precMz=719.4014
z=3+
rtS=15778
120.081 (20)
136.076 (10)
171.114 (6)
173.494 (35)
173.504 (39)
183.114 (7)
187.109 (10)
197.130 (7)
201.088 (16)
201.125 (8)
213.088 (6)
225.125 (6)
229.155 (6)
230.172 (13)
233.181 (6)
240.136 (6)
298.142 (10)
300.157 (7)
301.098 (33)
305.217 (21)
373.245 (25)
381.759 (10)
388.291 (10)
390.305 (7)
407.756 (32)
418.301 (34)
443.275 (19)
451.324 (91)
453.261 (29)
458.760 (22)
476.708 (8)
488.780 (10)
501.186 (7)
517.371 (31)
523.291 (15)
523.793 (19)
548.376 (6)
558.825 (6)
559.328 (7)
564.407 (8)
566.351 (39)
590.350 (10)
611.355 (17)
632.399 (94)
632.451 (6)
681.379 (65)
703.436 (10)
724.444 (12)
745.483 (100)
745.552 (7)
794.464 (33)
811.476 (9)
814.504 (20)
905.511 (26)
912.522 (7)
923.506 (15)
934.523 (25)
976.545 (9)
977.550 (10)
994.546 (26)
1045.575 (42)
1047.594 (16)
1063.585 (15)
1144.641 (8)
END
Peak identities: 745.483 is b4, 632.399 is b3, 451.324 is y1, 681.379 is y3, 1045.575 is b7-H2O, 566.351 is y2, 418.301 is b1, 794.464 is y4, 517.371 is b2, 905.511 is b5, 994.546 is y6, 305.217 is cleaved tag, 201.088 is int AE, 1063.585 is b7, 923.506 is y5, 977.550 is b6+i, 187.109 is int SV, 976.545 is b6, 1144.641 is b8-H2O, 300.157 is int VAE, 390.305 is a1, 171.114 is int VA
First choice: [TMTpro]-LVDLC[Carbamidomethyl]ASVAELDDK[TMTpro] (confidence 90%)
Chemical formula: C81[13C]14H160N18[15N]4O31S; Monoisotopic mass: 2155.1692 Da; Error: +6.1 ppm; Matched intensity: 55%; Cleavages seen: 13 of 13; Source protein: Nuclear pore complex protein Nup93 (Nup93, Q8BJ71); Position in protein: 205-218; Taxon: Mus musculus

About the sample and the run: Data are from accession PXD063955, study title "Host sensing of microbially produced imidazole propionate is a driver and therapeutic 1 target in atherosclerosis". The sample derives from Mus musculus. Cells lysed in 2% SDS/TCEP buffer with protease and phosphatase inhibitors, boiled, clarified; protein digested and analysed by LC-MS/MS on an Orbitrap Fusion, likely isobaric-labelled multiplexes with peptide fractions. Protease for the digest: trypsin. Spectra were recorded on Orbitrap Fusion using HCD fragmentation.